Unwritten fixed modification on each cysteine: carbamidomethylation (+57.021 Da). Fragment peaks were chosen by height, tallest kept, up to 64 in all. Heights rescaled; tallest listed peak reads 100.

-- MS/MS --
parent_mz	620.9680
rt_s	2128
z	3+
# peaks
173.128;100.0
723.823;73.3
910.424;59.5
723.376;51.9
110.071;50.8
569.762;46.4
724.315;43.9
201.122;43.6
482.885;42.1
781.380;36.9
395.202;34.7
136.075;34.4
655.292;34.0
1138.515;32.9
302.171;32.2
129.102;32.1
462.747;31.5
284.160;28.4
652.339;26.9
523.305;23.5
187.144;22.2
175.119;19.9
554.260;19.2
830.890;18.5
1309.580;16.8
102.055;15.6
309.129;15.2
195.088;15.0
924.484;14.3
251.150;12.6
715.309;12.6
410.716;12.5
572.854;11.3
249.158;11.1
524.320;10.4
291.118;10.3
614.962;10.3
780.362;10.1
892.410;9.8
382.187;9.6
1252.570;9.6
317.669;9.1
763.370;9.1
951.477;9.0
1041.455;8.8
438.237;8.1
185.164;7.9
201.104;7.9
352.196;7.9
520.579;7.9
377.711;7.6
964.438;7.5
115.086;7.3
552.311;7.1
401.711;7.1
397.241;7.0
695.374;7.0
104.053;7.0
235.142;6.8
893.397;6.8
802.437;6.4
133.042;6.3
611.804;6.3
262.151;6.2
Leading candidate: SLTLHGNPMEEEKGYR (very strong, 99%)
Modified residues: none
Theoretical neutral mass: 1859.8836 Da
Mass error: -0.8 ppm
Bond coverage: 13 of 15
From protein: Leucine-rich repeat-containing protein 51 (LRRC51, Q96E66)
Location: 131-146
Taxon: Homo sapiens
Order not fixed by the main ion series: S1-L2, G14-Y15
Peak identities:
* 175.119 = y1
* 395.202 = y3
* 262.151 = y4++
* 652.339 = y5
* 781.380 = y6
* 910.424 = y7
* 1041.455 = y8
* 1138.515 = y9
* 569.762 = y9++
* 1252.570 = y10
* 1309.580 = y11
* 655.292 = y11++
* 723.823 = y12++
* 780.362 = y13++
* 520.579 = y13+++
* 830.890 = y14++
* 554.260 = y14+++
* 201.122 = b2
* 302.171 = b3
* 552.311 = b5
* 723.376 = b7
* 410.716 = b8++
* 951.477 = b9
* 317.669 = y5-H2O++
* 763.370 = y6-H2O
* 382.187 = y6-H2O++
* 892.410 = y7-H2O
* 893.397 = y7-NH3
* 715.309 = y12-NH3++
* 284.160 = b3-H2O
* 397.241 = b4-H2O
* 401.711 = b8-H2O++
* 173.128 = a2
* 524.320 = a5
* 614.962 = prec-H2O+++
* 195.088 = int. HG
* 251.150 = int. LH
* 309.129 = int. HGN
* 352.196 = int. TLH
* 102.055 = immonium E
* 104.053 = immonium M
* 110.071 = immonium H
* 136.075 = immonium Y

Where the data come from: Origin (species): Homo sapiens. Conditions of this sample: material: ejaculated spermatozoa. The proteins underwent trypsin digestion. The technique used to fragment the peptides was HCD.